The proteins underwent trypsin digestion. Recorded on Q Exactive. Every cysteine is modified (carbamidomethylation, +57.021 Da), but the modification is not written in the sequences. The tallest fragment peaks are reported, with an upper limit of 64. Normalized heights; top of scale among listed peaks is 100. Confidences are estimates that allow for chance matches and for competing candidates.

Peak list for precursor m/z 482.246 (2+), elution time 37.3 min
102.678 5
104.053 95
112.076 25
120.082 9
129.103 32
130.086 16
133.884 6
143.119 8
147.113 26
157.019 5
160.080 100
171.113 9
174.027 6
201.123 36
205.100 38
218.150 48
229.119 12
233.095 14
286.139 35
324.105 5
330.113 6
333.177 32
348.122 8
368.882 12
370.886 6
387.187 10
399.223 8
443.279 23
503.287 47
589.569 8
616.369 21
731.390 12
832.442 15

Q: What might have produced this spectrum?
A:
1. MTDLGLDAK: 99%

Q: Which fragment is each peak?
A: 147.113 (y(1)+); 218.150 (y(2)+); 333.177 (y(3)+); 503.287 (y(5)+); 616.369 (y(6)+); 731.390 (y(7)+); 832.442 (y(8)+); 233.095 (b(2)+); 348.122 (b(3)+); 129.103 (y(1)-H2O+); 130.086 (y(1)-NH3+); 201.123 (y(2)-NH3+); 330.113 (b(3)-H2O+); 205.100 (a(2)+); 143.119 (internal LG-CO); 171.113 (internal LG); 229.119 (internal DL); 286.139 (internal DLG); 387.187 (internal TDLG); 399.223 (internal DLGL); 104.053 (M immonium)

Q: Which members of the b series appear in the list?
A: b2 and b3.